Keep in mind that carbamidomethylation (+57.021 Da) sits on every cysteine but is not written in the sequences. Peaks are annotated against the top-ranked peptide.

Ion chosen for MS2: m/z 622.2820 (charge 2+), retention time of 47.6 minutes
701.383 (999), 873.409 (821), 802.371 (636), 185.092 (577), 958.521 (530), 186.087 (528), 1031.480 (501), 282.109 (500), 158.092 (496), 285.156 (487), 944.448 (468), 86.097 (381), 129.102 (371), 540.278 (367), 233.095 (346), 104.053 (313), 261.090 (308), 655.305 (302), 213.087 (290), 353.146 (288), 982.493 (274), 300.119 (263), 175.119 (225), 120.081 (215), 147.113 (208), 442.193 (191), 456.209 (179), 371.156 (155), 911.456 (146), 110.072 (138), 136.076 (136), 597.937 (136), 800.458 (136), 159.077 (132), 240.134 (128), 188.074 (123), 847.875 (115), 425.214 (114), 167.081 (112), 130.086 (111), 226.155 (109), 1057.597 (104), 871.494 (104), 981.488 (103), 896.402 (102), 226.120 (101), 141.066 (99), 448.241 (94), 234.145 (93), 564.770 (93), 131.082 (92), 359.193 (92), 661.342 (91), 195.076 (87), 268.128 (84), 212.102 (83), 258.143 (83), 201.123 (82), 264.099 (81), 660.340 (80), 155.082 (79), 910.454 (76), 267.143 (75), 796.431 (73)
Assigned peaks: y7 = 873.409, y6 = 802.371, a2 = 185.092, y9 = 1031.480, b3-H2O = 282.109, y1-NH3 = 158.092, y8 = 944.448, y4 = 540.278, y5 = 655.305, b2 = 213.087, b4-H2O = 353.146, b3 = 300.119, y1 = 175.119, imm. F = 120.081, b5 = 442.193, b4 = 371.156, imm. Y = 136.076, SA internal = 159.077, SA-H2O internal = 141.066, y10²⁺ = 564.770, SA-CO internal = 131.082, b2-H2O = 195.076
ID: DPSAAFDYTTR (very high, 99%)
PTMs: none
Chemical formula: C54H78N14O20
Precursor mass error: -1.8 ppm
Share of listed intensity explained: 47%
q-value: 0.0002
Precursor neutral mass: 1242.549 Da

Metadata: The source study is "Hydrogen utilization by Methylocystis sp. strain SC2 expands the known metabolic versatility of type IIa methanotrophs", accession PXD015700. Origin (species): Methylocystis hydrogenophila. Sample conditions: strain: SC2; material: cells. Digestion of the proteins employed trypsin. The data come from Q Exactive.